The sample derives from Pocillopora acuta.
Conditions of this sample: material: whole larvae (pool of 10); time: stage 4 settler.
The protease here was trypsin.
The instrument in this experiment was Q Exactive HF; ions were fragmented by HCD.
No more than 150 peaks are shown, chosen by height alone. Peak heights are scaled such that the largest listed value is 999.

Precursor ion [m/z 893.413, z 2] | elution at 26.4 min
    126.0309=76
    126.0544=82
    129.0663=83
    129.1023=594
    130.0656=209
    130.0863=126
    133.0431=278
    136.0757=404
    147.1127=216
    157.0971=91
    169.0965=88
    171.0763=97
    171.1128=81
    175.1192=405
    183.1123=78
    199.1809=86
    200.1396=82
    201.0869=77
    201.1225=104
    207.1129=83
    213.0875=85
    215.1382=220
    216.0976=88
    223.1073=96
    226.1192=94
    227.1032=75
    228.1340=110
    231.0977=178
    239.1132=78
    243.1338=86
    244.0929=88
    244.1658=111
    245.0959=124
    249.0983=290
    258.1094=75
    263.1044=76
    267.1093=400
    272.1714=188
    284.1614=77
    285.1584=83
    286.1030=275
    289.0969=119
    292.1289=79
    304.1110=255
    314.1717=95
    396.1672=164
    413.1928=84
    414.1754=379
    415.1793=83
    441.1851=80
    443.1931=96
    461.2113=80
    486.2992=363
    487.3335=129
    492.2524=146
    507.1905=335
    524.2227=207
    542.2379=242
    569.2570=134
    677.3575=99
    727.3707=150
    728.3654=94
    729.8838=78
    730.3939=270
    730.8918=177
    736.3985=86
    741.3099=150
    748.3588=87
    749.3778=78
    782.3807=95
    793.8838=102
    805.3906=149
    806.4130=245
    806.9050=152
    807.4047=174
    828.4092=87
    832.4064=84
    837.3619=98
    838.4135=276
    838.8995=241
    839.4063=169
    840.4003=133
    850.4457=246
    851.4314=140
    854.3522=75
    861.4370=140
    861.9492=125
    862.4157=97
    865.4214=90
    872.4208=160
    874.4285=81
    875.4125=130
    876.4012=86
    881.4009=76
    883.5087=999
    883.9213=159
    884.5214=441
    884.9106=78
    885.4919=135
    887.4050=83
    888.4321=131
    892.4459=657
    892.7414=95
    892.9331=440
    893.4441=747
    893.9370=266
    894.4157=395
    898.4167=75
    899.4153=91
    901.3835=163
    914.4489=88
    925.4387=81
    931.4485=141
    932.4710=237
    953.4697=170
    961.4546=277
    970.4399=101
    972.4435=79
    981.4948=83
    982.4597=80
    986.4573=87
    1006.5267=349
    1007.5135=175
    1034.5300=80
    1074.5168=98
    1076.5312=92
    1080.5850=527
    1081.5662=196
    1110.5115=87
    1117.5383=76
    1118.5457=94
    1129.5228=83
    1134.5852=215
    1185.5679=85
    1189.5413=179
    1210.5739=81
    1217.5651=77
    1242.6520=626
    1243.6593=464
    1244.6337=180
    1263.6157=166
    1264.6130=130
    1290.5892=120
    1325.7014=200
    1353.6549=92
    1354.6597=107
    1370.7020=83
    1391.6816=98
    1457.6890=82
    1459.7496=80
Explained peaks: [(175.12, "y1"), (486.30, "y4"), (736.40, "y6"), (850.45, "y7"), (1006.53, "y9"), (1134.59, "y10"), (1263.62, "y11"), (1391.68, "y12"), (932.47, "y8-NH3"), (1117.54, "y10-NH3"), (207.11, "a2"), (884.91, "p-NH3^2"), (133.04, "C(cam) immonium"), (136.08, "Y immonium"), (1118.55, "y10-NH3 iso1"), (1264.61, "y11 iso1")]
Candidate peptides:
* SFC(+57.02)QEQGVNSYPTIR	probable
Formula: C76H116N22O26S
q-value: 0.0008